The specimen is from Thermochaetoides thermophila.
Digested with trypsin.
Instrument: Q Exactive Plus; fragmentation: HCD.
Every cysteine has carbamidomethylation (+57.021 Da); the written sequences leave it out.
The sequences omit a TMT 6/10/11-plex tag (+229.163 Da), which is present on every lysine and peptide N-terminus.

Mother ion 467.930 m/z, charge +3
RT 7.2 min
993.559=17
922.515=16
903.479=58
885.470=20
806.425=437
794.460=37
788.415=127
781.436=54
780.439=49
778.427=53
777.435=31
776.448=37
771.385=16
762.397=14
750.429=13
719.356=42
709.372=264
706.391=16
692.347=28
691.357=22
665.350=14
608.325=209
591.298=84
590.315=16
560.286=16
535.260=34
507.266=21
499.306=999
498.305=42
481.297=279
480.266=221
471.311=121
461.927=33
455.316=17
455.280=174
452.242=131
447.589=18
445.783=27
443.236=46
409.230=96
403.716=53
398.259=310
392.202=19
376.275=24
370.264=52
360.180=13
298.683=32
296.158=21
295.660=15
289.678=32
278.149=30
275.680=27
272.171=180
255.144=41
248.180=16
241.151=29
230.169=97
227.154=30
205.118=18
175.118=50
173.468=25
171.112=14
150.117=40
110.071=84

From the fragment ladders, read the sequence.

Since the precursor at m/z 467.930 has charge 3+, its neutral mass is 1400.768 Da.

y ions, from the C-terminus, starting at water plus a proton (19.018):
y1 175.118: +156.100 = R
y2 272.171: +97.053 = P
y3 409.230: +137.059 = H
y4 480.266: +71.036 = A
y5 608.325: +128.059 = Q
y6 709.372: +101.047 = T
y7 806.425: +97.053 = P
y8 903.479: +97.054 = P
From the final y ion to the full peptide (MH+): 498.30 = a gap of unknown composition

From a start of one proton (1.007), the b ions read from the N-terminal end:
b2 398.259: +397.252 = a gap consistent with A + P, after taking off the terminal +229.16
b3 499.306: +101.047 = T
b 794.460: +295.154 = a gap of unknown composition
b 922.515: +128.055 = Q
b 993.559: +71.044 = A
Step from the final b ion to the whole peptide (MH+ - H2O): 390.21 = a gap of unknown composition

These steps get as far as [397.252 Da]TPPTQAHPR, leaving the gaps open.

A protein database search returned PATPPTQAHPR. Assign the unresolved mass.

[TMT6plex]-PA weighs 397.253, for the gap of 397.252.
Whole peptide: calculated 1400.773 Da, measured 1400.768.

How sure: 99%
Peak identities:
* 175.12 = y1
* 272.17 = y2
* 409.23 = y3
* 205.12 = y3²⁺
* 480.27 = y4
* 608.33 = y5
* 709.37 = y6
* 806.43 = y7
* 403.72 = y7²⁺
* 903.48 = y8
* 452.24 = y8²⁺
* 398.26 = b2
* 499.31 = b3
* 794.46 = b6
* 922.52 = b7
* 993.56 = b8
* 255.14 = y2-NH3
* 392.20 = y3-NH3
* 591.30 = y5-NH3
* 691.36 = y6-H2O
* 692.35 = y6-NH3
* 788.42 = y7-H2O
* 885.47 = y8-H2O
* 443.24 = y8-H2O²⁺
* 481.30 = b3-H2O
* 776.45 = b6-H2O
* 370.26 = a2
* 471.31 = a3
* 461.93 = p-H2O³⁺
* 278.15 = internal TPP-H2O
* 296.16 = internal TPP
* 535.26 = internal PTQAH
* 110.07 = Imm-H
* 230.17 = whole tag